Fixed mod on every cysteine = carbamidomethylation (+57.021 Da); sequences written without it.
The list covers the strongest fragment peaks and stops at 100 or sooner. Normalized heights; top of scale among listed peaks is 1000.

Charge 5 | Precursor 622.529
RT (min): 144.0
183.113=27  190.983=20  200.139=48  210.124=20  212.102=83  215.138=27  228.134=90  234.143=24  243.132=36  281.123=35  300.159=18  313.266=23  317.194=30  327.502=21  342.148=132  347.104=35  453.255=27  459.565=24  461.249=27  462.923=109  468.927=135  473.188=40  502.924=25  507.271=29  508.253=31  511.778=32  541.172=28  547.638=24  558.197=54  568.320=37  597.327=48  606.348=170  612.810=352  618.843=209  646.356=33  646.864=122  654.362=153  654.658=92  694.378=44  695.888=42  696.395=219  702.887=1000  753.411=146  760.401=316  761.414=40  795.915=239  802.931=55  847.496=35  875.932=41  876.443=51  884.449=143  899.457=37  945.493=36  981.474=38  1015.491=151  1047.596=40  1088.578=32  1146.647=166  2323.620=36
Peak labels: 212.102: internal-PN, 215.138: internal-TL, 243.132: internal-EL, 300.159: b3, 317.194: y3, 347.104: internal-CAD, 461.249: y8^2, 468.927: y13^3, 507.271: y14^3, 511.778: y9^2, 558.197: internal-PNCAD, 568.320: y10^2, 618.843: y11^2, 654.362: y12^2, 654.658: y18^3, 694.378: y13-17^2, 702.887: y13^2, 760.401: y14^2, 795.915: y15^2, 875.932: y16^2, 981.474: y18^2, 1146.647: b11
Match: VAELLLLHGAEPNCADPATLTRPVHDAAR at M+1 - 0.85
Modified residues: only the fixed ones | Calculated monoisotopic mass: 3106.5982 Da | Share of listed intensity explained: 53% | Backbone bonds with an ion: 12 of 28

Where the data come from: Sample from Homo sapiens. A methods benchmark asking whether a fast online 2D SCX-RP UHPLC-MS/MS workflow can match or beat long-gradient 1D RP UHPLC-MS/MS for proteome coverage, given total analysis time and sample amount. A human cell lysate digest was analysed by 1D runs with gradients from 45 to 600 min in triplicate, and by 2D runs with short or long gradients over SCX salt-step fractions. Sample details: material: cell lysate tryptic digest; method: 1D RP UHPLC-MS/MS, 360 min gradient. The protein sample was treated with trypsin for digestion. Precursor fragmentation: HCD.